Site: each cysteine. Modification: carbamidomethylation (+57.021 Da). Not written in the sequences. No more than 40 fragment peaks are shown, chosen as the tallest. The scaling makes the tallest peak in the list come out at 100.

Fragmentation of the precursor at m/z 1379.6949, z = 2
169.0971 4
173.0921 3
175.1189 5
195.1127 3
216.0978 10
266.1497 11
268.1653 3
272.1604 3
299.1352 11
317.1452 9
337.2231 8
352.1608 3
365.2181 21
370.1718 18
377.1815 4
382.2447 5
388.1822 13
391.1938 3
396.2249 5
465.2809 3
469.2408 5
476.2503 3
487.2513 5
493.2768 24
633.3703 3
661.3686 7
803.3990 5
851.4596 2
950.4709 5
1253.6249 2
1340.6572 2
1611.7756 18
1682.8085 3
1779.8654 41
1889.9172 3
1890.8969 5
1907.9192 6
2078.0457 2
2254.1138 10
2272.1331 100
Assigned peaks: 175.1189 = y1 +R, 391.1938 = y3 +SE, 803.3990 = y7, 950.4709 = y8 +F, 1253.6249 = y11 +GFV, 1340.6572 = y12 +S, 1611.7756 = y15 +PSS, 1682.8085 = y16 +A, 1779.8654 = y17 +P, 1907.9192 = y18 +Q, 2078.0457 = y20 +AV, 2272.1331 = y22 +PP, 216.0978 = b2 +TN, 317.1452 = b3 +T, 388.1822 = b4 +A, 487.2513 = b5 +V, 851.4596 = b9, 1889.9172 = y18-H2O, 1890.8969 = y18-NH3, 2254.1138 = y22-H2O, 299.1352 = b3-H2O, 370.1718 = b4-H2O, 469.2408 = b5-H2O, 169.0971 = internal-PA, 173.0921 = internal-TA, 195.1127 = internal-PP, 266.1497 = internal-PPA, 268.1653 = internal-AVP, 272.1604 = internal-TAV, 365.2181 = internal-AVPP, 396.2249 = internal-PAVQ, 493.2768 = internal-PPAVQ
Leading candidate: TNTAVPPAVQPAPSSSGFVFGQNLSER - confident, 99%
Modifications: none
Molecular formula: C121H188N34O40
Precursor mass error: +1.1 ppm
Explained intensity: 91%
Bonds covered: 15 of 26
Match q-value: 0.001

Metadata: The study covers Spodoptera frugiperda and Trichoplusia ni. Sample details: strain: Sf21; material: cells; extract: tryptic peptides, high pH reversed-phase prefractionated; method: MaxQuant Andromeda peak list, HCD FTMS. The digestion used trypsin. The software merged each recognised isotope cluster into one peak at charge 1.